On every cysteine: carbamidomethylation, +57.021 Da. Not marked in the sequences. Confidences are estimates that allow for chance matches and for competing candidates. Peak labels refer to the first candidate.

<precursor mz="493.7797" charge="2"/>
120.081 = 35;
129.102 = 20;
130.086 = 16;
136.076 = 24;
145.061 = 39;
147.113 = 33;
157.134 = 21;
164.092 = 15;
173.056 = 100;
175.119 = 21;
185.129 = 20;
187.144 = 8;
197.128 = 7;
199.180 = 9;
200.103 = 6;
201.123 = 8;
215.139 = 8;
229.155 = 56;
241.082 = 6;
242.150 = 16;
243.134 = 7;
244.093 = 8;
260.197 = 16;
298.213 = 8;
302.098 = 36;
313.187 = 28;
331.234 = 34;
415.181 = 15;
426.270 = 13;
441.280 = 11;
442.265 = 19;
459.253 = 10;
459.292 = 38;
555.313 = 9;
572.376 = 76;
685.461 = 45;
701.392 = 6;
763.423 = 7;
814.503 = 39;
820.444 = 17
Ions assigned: 129.102 is y(1)-H2O; 130.086 is y(1)-NH3; 145.061 is a(1); 147.113 is y(1); 157.134 is AI-CO internal; 173.056 is b(1); 185.129 is AI internal; 200.103 is QA internal; 215.139 is EI-CO internal; 242.150 is IQ internal; 243.134 is EI internal; 260.197 is y(2); 302.098 is b(2); 313.187 is IQA internal; 331.234 is y(3); 415.181 is b(3); 426.270 is IIQA internal; 441.280 is y(4)-H2O; 442.265 is y(4)-NH3; 459.292 is y(4); 572.376 is y(5); 685.461 is y(6); 814.503 is y(7)
Proposed sequence: [Carbamyl]-EEIIQAIK (90%)
Formula: C43H75N11O15; Precursor error: +0.4 ppm; Share of listed intensity explained: 72%; Cleavages seen: 7 of 7; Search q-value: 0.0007; Order taken from the database: none

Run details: Label-free metaproteomics of stool microbes from healthy volunteers and ulcerative colitis patients, run in parallel with 16S rRNA sequencing, to find proteins differing between the groups. A subset of samples was also enriched with a biotinylated fluorophosphonate probe to profile active serine hydrolases. Recorded for this sample: organism: human gut microbiota; material: fecal microbes (stool). Protease used: trypsin. Instrument: Orbitrap Fusion; fragmentation: HCD.